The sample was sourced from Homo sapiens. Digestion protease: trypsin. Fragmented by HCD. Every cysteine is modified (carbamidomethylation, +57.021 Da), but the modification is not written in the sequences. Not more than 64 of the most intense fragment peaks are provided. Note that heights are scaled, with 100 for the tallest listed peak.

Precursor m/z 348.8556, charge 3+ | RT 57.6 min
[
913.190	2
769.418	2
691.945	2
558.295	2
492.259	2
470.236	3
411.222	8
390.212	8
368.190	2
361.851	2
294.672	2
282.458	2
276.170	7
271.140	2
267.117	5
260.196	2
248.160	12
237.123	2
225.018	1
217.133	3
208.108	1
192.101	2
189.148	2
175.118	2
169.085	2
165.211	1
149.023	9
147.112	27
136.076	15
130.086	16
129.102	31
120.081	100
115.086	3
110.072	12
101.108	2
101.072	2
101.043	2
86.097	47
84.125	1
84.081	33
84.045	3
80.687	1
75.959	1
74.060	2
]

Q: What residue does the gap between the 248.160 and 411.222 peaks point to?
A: The peaks are 163.062 apart, matching tyrosine (Y) with residue mass 163.063.

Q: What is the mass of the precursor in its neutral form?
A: With 1.00728 as the proton mass, (m/z − 1.00728) × 3 = 1043.545 Da.

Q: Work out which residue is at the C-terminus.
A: Lysine (K)

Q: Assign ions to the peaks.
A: 147.112 (y1 +K), 74.060 (y1(2+)), 248.160 (y2 +T), 411.222 (y3 +Y), 558.295 (y4 +F), 276.170 (b2 +FK), 390.212 (b3 +N), 129.102 (y1-H2O), 130.086 (y1-NH3), 470.236 (b4-NH3), 84.081 (imm K-NH3), 101.108 (imm K), 120.081 (imm F), 136.076 (imm Y)

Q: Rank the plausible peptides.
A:
  FKNPFYTK, probability 0.99